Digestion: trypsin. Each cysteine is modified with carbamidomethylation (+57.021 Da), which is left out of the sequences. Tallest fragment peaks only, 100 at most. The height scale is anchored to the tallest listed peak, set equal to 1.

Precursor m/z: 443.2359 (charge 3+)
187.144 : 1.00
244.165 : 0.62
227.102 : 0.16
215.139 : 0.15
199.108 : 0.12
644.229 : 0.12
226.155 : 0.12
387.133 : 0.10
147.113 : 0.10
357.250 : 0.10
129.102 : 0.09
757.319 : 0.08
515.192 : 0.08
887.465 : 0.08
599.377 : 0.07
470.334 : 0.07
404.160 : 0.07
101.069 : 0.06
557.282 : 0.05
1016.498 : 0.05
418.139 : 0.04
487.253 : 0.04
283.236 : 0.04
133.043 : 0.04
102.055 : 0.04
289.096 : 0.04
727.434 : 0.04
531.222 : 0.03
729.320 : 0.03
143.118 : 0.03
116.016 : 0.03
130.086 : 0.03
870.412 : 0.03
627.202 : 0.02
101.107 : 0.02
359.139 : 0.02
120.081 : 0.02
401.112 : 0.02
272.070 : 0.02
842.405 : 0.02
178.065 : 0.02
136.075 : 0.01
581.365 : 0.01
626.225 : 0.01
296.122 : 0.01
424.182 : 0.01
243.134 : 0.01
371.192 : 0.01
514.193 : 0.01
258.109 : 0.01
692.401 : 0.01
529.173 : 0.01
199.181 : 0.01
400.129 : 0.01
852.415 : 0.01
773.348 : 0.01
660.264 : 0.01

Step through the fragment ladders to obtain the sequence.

The 3+ precursor at m/z 443.2359 corresponds to a neutral mass of 1326.686 Da.

Take water plus a proton (19.018) as the start and read the y series from the C-terminus:
y1 147.113: +128.095 = K
y2 244.165: +97.052 = P
y3 357.250: +113.085 = L/I
y4 470.334: +113.084 = L/I
y5 599.377: +129.043 = E
y6 727.434: +128.057 = Q
y7 887.465: +160.031 = C(+57.02)
y8 1016.498: +129.033 = E
From the last y ion to the whole peptide (MH+): 311.20 = a gap, not read here

b series, N-terminal end first, starting from the mass of a proton (1.007):
b2 215.139: +214.132 = a gap that may be L/I + T (this step gives no order)
b 729.320: +514.181 = a gap, not read here

Between the cleavages of b 215.139 and y 1016.498, by the precursor mass: 97.06 = P

That gives {214.132}PECQELLPK; these steps do not settle the rest. Read L as L or I.

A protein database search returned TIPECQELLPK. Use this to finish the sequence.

214.132: TI, 214.132 by calculation
Whole peptide: calculated 1326.685 Da, measured 1326.686.

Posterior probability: 99%
Interpreted peaks: 187.144 is a2 | 244.165 is y2 | 227.102 is int PE | 215.139 is b2 | 199.108 is int PE-CO | 226.155 is y2-H2O | 387.133 is int PEC | 147.113 is y1 | 357.250 is y3 | 129.102 is y1-H2O | 757.319 is int PECQEL | 515.192 is int PECQ | 887.465 is y7 | 599.377 is y5 | 470.334 is y4 | 557.282 is y9^2 | 1016.498 is y8 | 418.139 is int ECQ | 133.043 is imm C(cam) | 102.055 is imm E | 289.096 is int CQ | 727.434 is y6 | 531.222 is int CQEL | 729.320 is b6 | 130.086 is y1-NH3 | 101.107 is imm K | 581.365 is y5-H2O | 243.134 is int EL | 371.192 is int QEL | 258.109 is int QE | 400.129 is int ECQ-H2O